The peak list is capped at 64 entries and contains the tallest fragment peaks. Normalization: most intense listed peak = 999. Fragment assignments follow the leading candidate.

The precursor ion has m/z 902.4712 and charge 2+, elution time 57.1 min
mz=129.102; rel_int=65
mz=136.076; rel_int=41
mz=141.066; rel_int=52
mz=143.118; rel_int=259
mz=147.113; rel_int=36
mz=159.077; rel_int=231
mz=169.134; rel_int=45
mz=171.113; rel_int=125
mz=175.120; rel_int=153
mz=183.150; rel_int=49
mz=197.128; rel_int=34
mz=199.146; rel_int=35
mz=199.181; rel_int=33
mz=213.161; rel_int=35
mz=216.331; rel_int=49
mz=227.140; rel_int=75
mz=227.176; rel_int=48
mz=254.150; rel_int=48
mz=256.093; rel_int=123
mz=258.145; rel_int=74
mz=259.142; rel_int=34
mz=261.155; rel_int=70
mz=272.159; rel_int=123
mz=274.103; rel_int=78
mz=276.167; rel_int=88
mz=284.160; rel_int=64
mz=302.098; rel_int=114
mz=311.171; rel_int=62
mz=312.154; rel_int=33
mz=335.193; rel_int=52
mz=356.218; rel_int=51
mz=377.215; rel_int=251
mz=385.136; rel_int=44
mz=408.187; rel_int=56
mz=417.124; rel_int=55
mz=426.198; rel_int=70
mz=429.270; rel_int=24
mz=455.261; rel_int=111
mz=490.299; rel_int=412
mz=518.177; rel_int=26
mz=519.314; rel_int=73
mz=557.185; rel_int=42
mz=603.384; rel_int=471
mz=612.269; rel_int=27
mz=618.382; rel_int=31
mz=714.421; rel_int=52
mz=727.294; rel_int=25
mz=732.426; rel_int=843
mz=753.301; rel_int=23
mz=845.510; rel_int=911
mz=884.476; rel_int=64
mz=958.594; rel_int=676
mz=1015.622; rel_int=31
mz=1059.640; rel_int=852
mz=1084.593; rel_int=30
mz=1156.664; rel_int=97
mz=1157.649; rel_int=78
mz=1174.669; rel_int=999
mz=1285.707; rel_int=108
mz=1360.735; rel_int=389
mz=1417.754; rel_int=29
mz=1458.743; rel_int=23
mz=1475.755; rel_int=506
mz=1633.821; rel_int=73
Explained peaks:
- y1, 175.120
- y2, 276.167
- y3, 377.215
- y4, 490.299
- y5, 603.384
- y6, 732.426
- y7, 845.510
- y8, 958.594
- y9, 1059.640
- y10, 1174.669
- y11, 1360.735
- y12, 1475.755
- y14, 1633.821
- b2, 171.113
- y2-NH3, 259.142
- y6-H2O, 714.421
- y10-H2O, 1156.664
- y10-NH3, 1157.649
- y12-NH3, 1458.743
- b4-H2O, 311.171
- b5-H2O, 426.198
- b6-H2O, 612.269
- b7-H2O, 727.294
- a2, 143.118
- GT-H2O internal, 141.066
- GT internal, 159.077
- LI-CO internal, 199.181
- LI internal, 227.176
- LGT-H2O internal, 254.150
- GTD-H2O internal, 256.093
- LGT internal, 272.159
- GTD internal, 274.103
- DE[Carbamidomethyl] internal, 302.098
- LIE internal, 356.218
- DE[Carbamidomethyl]D internal, 417.124
- ILTT internal, 429.270
- TDE[Carbamidomethyl]D internal, 518.177
Putative peptide: GLGTDE[Carbamidomethyl]DTLIEILTTR (strong)
Modifications: carbamidomethylation on E6
Precursor mass error: +0.9 ppm
Share of listed intensity explained: 86%
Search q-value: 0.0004
Protein: Annexin A1 (Anxa1, P10107)
Position in protein: 129-144
Taxon: Mus musculus
Measured neutral mass: 1802.928 Da
Order taken from the database: G1-L2, G3-T4

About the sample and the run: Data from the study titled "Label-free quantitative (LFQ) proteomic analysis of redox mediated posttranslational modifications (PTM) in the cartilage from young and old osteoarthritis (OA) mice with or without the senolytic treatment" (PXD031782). Derived from Mus musculus. Protease used: trypsin. Spectra from Q Exactive HF.